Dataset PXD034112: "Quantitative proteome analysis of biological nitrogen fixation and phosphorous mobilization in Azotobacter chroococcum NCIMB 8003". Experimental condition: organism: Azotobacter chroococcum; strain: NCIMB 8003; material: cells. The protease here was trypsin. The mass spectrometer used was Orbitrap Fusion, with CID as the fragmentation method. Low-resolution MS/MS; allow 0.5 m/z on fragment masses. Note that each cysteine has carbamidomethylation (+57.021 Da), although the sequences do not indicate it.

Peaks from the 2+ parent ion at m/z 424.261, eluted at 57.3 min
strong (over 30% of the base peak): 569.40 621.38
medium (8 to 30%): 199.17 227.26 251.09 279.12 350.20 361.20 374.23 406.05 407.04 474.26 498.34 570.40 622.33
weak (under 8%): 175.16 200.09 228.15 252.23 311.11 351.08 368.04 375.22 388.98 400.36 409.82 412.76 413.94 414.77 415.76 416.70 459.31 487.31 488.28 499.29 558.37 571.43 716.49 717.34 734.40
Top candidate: ILFLADR (confidence 0.50) or LLFLADR (confidence 0.50)
Ions assigned (top candidate): 175.16 (y1); 361.20 (y3); 474.26 (y4); 621.38 (y5); 734.40 (y6); 227.26 (b2); 374.23 (b3); 487.31 (b4); 558.37 (b5); 716.49 (y6-H2O); 199.17 (a2); 459.31 (a4); 375.22 (b3 M+1); 622.33 (y5 M+1)